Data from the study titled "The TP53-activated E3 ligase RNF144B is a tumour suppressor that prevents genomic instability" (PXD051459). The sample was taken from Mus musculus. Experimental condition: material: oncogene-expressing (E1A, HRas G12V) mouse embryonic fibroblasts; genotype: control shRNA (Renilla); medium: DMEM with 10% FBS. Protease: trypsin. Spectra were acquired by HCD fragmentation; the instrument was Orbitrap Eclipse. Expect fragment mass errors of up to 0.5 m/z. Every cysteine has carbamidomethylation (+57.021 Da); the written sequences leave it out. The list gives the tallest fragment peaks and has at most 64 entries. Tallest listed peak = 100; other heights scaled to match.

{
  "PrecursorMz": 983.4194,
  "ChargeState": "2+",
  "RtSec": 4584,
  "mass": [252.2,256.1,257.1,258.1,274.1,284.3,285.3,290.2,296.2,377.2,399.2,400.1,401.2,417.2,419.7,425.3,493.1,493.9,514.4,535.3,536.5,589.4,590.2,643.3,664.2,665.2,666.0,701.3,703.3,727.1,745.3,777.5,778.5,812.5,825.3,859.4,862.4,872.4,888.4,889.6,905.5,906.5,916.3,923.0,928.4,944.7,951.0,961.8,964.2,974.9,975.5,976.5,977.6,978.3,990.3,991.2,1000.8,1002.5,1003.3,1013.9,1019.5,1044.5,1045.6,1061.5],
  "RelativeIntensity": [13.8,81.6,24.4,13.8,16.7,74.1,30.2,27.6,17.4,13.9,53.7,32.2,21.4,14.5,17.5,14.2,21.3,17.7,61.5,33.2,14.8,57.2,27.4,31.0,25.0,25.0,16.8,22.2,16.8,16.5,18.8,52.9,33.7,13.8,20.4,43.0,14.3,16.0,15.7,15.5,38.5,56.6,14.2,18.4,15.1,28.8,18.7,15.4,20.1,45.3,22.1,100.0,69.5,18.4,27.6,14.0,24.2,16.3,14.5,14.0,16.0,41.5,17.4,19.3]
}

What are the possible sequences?
PWDDETDMAQLETCVR, probability 99%

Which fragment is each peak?
a2 at 256.1, y2 at 274.1, b2 at 284.3, b3 at 399.2, y3-NH3 at 417.2, b4 at 514.4, y4 at 535.3, y4 13C at 536.5, b5 at 643.3, y5 at 664.2, y12(2+) at 727.1, y6 at 777.5, y6 13C at 778.5, b7 at 859.4, y7-NH3 at 888.4, y7 at 905.5, y8 at 976.5, y8 13C at 977.6, b8 at 990.3, b8 13C at 991.2, b9 at 1061.5

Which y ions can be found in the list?
y2, y4, y5, y6, y7, y8 and y12.

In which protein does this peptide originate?
Elongation factor 1-delta (Eef1d, P57776), residues 204 to 219.